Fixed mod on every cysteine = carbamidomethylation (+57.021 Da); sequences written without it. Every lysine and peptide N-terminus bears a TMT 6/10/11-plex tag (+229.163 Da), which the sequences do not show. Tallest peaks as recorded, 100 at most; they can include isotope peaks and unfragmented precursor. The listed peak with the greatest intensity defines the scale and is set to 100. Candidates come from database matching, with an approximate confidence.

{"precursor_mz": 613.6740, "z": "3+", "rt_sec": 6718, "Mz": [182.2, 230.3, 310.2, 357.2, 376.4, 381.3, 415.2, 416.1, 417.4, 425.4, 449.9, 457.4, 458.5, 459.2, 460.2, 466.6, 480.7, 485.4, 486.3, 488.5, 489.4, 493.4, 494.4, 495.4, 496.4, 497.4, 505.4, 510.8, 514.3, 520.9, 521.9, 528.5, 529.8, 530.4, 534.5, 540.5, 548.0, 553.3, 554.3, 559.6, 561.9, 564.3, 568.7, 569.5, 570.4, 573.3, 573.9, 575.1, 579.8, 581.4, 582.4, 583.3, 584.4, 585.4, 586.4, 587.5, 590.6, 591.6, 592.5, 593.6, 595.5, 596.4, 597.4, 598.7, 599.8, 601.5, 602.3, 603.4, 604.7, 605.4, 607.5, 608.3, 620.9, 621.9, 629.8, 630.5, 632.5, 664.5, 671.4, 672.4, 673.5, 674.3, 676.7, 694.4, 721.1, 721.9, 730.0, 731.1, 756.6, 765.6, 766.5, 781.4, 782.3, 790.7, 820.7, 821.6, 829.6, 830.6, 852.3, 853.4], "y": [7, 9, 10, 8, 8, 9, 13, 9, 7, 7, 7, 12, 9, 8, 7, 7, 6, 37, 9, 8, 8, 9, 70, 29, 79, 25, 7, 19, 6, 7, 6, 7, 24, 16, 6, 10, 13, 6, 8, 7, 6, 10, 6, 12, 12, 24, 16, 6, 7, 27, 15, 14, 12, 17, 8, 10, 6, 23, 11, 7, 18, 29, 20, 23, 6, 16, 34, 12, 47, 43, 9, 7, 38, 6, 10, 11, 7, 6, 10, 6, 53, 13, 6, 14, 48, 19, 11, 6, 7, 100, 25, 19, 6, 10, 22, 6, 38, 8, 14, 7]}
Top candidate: QVTITGSAASISLAQY - probable
PTMs: only the fixed ones
Calculated mass: 1837.9988 Da
Error: +0.7 ppm
Backbone bonds with an ion: 9 of 15
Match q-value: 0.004
Specificity: one end was not made by the enzyme
Peak annotations:
m/z 182.2: y1
m/z 310.2: y2
m/z 381.3: y3
m/z 494.4: y4
m/z 581.4: y5
m/z 694.4: y6
m/z 781.4: y7
m/z 457.4: b2
m/z 671.4: b4
m/z 529.8: b9²⁺
m/z 673.5: b12²⁺
m/z 730.0: b13²⁺
m/z 765.6: b14²⁺
m/z 485.4: b8-H2O²⁺
m/z 620.9: b11-H2O²⁺
m/z 721.1: b13-H2O²⁺
m/z 564.3: y5-NH3 or b10-H2O²⁺
m/z 829.6: b6 or b15²⁺
m/z 495.4: y4 M+1
m/z 782.3: y7 M+1

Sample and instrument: The sample was obtained from Homo sapiens. The digest was prepared with trypsin. Fragmentation technique: CID. Low-resolution MS/MS; allow 0.5 m/z on fragment masses.